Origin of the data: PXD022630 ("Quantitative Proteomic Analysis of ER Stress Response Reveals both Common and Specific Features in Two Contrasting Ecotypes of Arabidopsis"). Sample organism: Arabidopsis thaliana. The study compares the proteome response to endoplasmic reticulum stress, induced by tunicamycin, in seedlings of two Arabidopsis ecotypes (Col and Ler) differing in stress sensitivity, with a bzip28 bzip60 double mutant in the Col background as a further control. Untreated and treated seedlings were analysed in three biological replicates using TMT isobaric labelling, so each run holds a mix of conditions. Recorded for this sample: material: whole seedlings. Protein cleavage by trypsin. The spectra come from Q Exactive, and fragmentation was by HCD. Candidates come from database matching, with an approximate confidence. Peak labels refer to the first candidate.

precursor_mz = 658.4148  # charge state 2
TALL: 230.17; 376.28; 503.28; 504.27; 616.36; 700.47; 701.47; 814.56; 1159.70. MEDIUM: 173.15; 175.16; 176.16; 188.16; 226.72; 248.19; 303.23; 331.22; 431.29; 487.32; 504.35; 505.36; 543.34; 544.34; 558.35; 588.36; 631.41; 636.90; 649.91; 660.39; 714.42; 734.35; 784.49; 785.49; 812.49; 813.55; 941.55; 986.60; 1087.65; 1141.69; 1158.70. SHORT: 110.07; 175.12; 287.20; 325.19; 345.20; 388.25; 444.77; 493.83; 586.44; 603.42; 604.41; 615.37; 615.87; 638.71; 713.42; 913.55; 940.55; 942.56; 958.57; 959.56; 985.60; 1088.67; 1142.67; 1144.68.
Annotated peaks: tag ion 230.17 | a_1 303.23 | internal PVQ 325.19 | b_1 331.22 | y_1 376.28 | b_2 388.25 | y_2-17 487.32 | b_3 503.28 | b_3 iso1 504.27 | y_2 504.35 | a_4 588.36 | y_3 603.42 | b_4 616.36 | precursor-17^2 649.91 | y_4 700.47 | b_5 713.42 | a_6 784.49 | b_6 812.49 | y_5 813.55 | b_7 940.55 | y_7 985.60
Candidate: (tmt)-TGDLPVQK(tmt) (0.99)
PTMs: a TMT 6/10/11-plex tag on the N-terminus and a TMT 6/10/11-plex tag on K8; Monoisotopic mass: 1314.7913 Da; Explained intensity: 52%; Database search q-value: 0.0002; Observed mass: 1314.815 Da